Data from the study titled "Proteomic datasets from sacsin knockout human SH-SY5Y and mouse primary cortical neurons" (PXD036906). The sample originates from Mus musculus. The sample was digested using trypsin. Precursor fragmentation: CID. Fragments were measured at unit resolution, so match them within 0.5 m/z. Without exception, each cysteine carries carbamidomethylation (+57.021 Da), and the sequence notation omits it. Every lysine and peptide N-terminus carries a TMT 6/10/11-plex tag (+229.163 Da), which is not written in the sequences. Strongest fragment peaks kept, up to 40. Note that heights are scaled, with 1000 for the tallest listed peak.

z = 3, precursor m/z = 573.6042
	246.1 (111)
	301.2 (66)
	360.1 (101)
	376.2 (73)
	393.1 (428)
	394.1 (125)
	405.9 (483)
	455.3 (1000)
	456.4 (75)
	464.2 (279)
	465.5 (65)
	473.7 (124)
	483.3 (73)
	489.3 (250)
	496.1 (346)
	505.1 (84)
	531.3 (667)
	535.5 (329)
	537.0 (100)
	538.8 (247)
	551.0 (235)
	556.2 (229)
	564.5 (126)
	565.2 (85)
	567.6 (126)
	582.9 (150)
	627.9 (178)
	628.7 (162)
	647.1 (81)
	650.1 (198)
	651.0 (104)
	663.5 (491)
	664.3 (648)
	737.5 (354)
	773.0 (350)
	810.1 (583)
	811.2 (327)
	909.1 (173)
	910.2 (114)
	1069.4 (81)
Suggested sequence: DAACYVCWAFAR (very strong)
Modifications: only the fixed ones; Elemental formula: C74[13C]4H112N19[15N]O20S2; Precursor mass error: -0.0 ppm; Backbone bonds with an ion: 7 of 11; From protein: Tubulin-specific chaperone D (Tbcd, Q8BYA0); Location: 467-478; Protein's organism: Mus musculus; Stretches of unproven order: D1-C4, Y5-V6
Matched peaks: y2 246.1, y3-NH3 376.2, y3 393.1, y3+i 394.1, y6^2 405.9, y7^2 or b6^2 455.3, y4 464.2, b7^2 535.5, y8^2 537.0, precursor-H2O^3 567.6, b8^2 627.9, b4 647.1, y5 650.1, y5+i 651.0, b9^2 664.3, b10^2 737.5, b11^2 773.0, y6 or b5 810.1, b6 or y7 909.1, b7 1069.4